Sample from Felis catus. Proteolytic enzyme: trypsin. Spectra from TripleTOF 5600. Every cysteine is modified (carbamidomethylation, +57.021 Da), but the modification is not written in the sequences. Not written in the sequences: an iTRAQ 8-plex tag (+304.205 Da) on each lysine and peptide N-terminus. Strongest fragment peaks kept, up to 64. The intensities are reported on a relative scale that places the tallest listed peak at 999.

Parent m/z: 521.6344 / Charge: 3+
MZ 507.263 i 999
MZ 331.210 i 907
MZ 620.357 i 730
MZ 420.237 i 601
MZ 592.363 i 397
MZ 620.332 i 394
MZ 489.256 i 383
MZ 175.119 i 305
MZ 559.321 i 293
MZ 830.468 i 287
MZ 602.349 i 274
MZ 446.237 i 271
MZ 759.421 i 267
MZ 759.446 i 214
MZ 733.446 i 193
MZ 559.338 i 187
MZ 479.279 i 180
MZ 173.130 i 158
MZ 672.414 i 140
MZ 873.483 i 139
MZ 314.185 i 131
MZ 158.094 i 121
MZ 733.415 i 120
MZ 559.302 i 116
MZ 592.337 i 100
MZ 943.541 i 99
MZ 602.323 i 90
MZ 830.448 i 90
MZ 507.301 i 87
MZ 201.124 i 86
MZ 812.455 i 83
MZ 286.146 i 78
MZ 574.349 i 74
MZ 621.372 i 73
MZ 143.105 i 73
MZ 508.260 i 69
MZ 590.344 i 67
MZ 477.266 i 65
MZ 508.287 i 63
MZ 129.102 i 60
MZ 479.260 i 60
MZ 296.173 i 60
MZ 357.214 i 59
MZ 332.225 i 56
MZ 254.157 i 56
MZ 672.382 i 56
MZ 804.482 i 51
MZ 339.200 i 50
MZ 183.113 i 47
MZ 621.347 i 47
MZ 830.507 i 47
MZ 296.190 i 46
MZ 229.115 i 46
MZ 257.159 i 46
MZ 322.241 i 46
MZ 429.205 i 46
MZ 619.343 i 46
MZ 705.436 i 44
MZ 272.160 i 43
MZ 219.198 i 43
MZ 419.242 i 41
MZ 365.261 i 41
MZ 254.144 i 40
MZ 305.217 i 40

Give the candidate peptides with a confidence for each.
DSLLASLLDGVR
Confidence: very high

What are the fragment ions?
158.094: y1-NH3, 173.130: SL-CO internal, 175.119: y1, 183.113: SL-H2O internal, 201.124: SL internal, 257.159: y2-NH3, 272.160: LAS internal, 314.185: y3-NH3, 331.210: y3, 420.237: b1, 429.205: y4-NH3, 446.237: y4, 479.279: a2, 489.256: b2-H2O, 507.263: b2, 559.321: y5, 592.363: a3, 602.349: b3-H2O, 620.357: b3, 672.414: y6, 733.446: b4, 759.446: y7, 804.482: b5, 812.455: y8-H2O, 830.468: y8, 873.483: b6-H2O, 943.541: y9